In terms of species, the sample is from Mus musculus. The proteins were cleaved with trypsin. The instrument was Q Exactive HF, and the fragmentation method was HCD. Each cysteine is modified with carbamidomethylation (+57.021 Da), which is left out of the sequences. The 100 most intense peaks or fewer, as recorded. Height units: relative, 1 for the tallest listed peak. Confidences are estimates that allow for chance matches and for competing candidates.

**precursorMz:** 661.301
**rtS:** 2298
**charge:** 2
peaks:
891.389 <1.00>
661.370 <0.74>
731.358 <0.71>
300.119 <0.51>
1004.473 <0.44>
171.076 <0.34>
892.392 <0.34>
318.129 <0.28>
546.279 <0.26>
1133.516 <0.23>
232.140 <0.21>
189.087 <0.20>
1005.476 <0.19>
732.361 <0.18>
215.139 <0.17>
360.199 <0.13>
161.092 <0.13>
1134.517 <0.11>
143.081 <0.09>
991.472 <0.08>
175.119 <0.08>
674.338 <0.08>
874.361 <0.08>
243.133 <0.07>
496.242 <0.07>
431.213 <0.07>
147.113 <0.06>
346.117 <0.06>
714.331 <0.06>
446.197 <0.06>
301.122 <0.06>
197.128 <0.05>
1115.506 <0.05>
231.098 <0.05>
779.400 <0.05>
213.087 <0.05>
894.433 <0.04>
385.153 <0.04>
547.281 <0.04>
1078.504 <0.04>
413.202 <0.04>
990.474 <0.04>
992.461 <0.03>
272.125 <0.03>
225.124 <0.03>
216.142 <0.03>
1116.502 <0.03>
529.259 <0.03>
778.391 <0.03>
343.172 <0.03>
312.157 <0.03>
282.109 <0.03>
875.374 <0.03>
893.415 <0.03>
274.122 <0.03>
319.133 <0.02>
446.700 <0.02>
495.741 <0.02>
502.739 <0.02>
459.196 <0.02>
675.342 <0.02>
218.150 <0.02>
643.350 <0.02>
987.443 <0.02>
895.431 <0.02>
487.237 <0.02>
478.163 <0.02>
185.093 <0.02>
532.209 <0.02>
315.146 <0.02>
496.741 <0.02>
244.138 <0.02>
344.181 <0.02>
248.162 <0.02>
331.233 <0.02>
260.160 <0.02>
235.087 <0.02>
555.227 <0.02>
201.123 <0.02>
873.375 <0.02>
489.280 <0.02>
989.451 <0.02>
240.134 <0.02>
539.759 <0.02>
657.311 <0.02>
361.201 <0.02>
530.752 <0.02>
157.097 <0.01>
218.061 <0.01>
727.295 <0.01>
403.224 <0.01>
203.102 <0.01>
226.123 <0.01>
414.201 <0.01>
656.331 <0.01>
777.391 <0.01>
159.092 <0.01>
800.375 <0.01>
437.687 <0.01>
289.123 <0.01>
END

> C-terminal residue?
R, that is, arginine.

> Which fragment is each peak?
175.119 (y1 +R) | 232.140 (y2 +G) | 360.199 (y3 +Q) | 546.279 (y4 +W) | 674.338 (y5 +Q) | 731.358 (y6 +G) | 891.389 (y7 +C) | 446.197 (y7++) | 1004.473 (y8 +L) | 502.739 (y8++) | 1133.516 (y9 +E) | 189.087 (b2 +ST) | 318.129 (b3 +E) | 431.213 (b4 +L) | 343.172 (y3-NH3) | 657.311 (y5-NH3) | 714.331 (y6-NH3) | 874.361 (y7-NH3) | 437.687 (y7-NH3++) | 987.443 (y8-NH3) | 1115.506 (y9-H2O) | 171.076 (b2-H2O) | 300.119 (b3-H2O) | 413.202 (b4-H2O) | 161.092 (a2) | 203.102 (internal-TE-CO) | 213.087 (internal-TE-H2O) | 215.139 (internal-EL-CO) | 218.061 (internal-CG) | 225.124 (internal-EL-H2O) | 231.098 (internal-TE) | 243.133 (internal-EL) | 274.122 (internal-LC) | 315.146 (internal-QW) | 344.181 (internal-TEL) | 346.117 (internal-CGQ) | 159.092 (immonium W) | 216.142 (internal-EL-CO iso1) | 244.138 (internal-EL iso1) | 301.122 (b3-H2O iso1) | 319.133 (b3 iso1) | 361.201 (y3 iso1) | 414.201 (b4-H2O iso1) | 446.700 (y7++ iso1) | 547.281 (y4 iso1) | 675.342 (y5 iso1) | 732.361 (y6 iso1) | 892.392 (y7 iso1) | 1005.476 (y8 iso1) | 1116.502 (y9-H2O iso1) | 1134.517 (y9 iso1)

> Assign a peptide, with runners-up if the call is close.
STELCGQWQGR
Certainty: 0.99
Alternatives: nothing close

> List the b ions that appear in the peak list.
b2, b3 and b4.

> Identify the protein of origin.
Phosphatidylcholine-sterol acyltransferase (Lcat, P16301), residues 376 to 386.

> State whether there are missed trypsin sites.
Missed sites: 0.

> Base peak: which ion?
m/z 891.389 represents y7, namely the last 7 residues (CGQWQGR), charge 1+.